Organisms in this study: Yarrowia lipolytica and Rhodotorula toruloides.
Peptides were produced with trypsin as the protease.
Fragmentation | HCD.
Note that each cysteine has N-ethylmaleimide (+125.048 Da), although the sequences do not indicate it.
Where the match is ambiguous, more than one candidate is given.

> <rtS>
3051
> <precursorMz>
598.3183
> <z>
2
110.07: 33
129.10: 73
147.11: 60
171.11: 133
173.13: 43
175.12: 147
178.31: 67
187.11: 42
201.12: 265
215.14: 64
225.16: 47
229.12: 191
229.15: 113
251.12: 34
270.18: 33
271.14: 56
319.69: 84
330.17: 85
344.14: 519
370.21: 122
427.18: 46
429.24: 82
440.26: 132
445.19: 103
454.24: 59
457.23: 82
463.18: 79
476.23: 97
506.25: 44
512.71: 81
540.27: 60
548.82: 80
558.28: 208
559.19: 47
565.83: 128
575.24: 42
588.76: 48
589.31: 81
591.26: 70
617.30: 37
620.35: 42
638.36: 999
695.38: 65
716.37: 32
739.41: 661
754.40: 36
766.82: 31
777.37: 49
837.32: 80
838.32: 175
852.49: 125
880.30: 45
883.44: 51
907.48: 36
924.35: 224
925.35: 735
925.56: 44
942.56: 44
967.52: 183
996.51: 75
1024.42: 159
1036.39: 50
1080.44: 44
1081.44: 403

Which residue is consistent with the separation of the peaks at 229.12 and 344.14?
The gap amounts to 115.02; the matching residue is aspartate (D) at residue mass 115.03.

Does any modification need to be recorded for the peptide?
None.

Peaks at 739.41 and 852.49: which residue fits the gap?
The residue matching the gap of 113.08 is leucine or isoleucine (L/I), residue mass 113.08.

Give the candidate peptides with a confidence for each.
DLDITPTPPAR (99%)

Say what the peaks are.
175.12 (y1); 201.12 (a2); 215.14 (internal IT); 229.12 (b2); 319.69 (y6²⁺); 330.17 (internal DIT); 344.14 (b3); 370.21 (y7²⁺); 429.24 (a4); 440.26 (y4); 457.23 (b4); 540.27 (b5-H2O); 558.28 (b5); 620.35 (y6-H2O); 638.36 (y6); 739.41 (y7); 852.49 (y8); 967.52 (y9)

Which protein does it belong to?
Uncharacterized protein (FGENESH: predicted gene_5.415, A0A0K3CB81, Rhodotorula toruloides), residues 521 to 531; it is shared, with other genes numbering 1.

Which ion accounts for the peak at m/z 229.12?
m/z 229.12 is b2: the first 2 residues (DL), charge 1+.